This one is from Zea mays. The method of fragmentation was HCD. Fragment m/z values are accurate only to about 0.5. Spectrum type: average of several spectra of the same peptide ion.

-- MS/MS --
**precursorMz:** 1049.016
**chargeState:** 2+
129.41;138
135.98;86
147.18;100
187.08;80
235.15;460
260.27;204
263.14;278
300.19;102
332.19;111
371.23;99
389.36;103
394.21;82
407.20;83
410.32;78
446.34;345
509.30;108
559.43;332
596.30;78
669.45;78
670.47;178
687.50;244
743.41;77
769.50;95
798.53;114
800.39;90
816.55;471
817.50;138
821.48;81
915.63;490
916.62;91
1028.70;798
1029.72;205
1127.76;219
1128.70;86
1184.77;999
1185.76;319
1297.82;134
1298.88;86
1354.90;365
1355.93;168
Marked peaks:
147.18  y1 +K
260.27  y2 +L
389.36  y3 +E
446.34  y4 +G
559.43  y5 +L
687.50  y6 +Q
816.55  y7 +E
915.63  y8 +V
1028.70  y9 +L
1127.76  y10 +V
1184.77  y11 +G
1297.82  y12 +L
1354.90  y13 +G
263.14  b2 +DF
394.21  b3 +M
509.30  b4 +D
596.30  b5 +S
743.41  b6 +M[+15.9949]
800.39  b7 +G
371.23  y3-H2O
669.45  y6-H2O
670.47  y6-NH3
798.53  y7-H2O
235.15  a2
817.50  y7 iso1
916.62  y8 iso1
1029.72  y9 iso1
1128.70  y10 iso1
1185.76  y11 iso1
1298.88  y12 iso1
1355.93  y13 iso1
Candidates:
#1 DFMDSM[+15.9949]GLGVLVEQLGELK (fairly confident, 95%)
Molecular formula: C91H149N21O31S2; Calculated monoisotopic mass: 2096.0170 Da; Cleavages seen: 17 of 18